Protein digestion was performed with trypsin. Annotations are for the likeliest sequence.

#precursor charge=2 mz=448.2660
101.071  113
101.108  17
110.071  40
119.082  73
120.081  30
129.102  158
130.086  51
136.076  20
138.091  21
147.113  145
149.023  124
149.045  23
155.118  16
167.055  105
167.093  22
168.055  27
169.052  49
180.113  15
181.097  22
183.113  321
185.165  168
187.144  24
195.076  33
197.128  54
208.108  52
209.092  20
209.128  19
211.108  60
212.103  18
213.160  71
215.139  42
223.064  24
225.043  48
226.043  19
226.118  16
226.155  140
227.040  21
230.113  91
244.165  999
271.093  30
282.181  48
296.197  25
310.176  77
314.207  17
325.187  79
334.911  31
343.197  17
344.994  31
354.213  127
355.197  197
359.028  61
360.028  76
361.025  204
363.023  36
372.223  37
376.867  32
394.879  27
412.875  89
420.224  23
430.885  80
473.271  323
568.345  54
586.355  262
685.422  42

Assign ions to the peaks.
y1 +K = 147.113, y2 +P = 244.165, y3 +Q = 372.223, y4 +T = 473.271, y5 +L = 586.355, y6 +V = 685.422, b2 +[-17.0265]-QV = 211.108, b3 +V = 310.176, y1-H2O = 129.102, y1-NH3 = 130.086, y2-H2O = 226.155, y3-H2O = 354.213, y3-NH3 = 355.197, y5-H2O = 568.345, a2 = 183.113, a3 = 282.181, internal-VL-CO = 185.165, internal-LT-CO = 187.144, internal-LT-H2O = 197.128, internal-TQ-H2O = 212.103, internal-VL = 213.160, internal-LT = 215.139, internal-QP = 226.118, internal-TQ = 230.113, internal-VLT-H2O = 296.197, internal-VLT = 314.207, internal-LTQ-H2O = 325.187, internal-LTQ = 343.197, imm(Q) = 101.071, imm(K) = 101.108

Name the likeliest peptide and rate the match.
[-17.0265]-QVVLTQPK
Estimated confidence: secure
Runners-up: none close

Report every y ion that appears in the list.
y1, y2, y3, y4, y5 and y6.

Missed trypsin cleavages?
No site was missed.

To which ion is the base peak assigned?
m/z 244.165 is y2: the last 2 residues (PK), charge 1+.

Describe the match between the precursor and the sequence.
The mass error is 0.0 ppm, as the calculated m/z is 448.2660.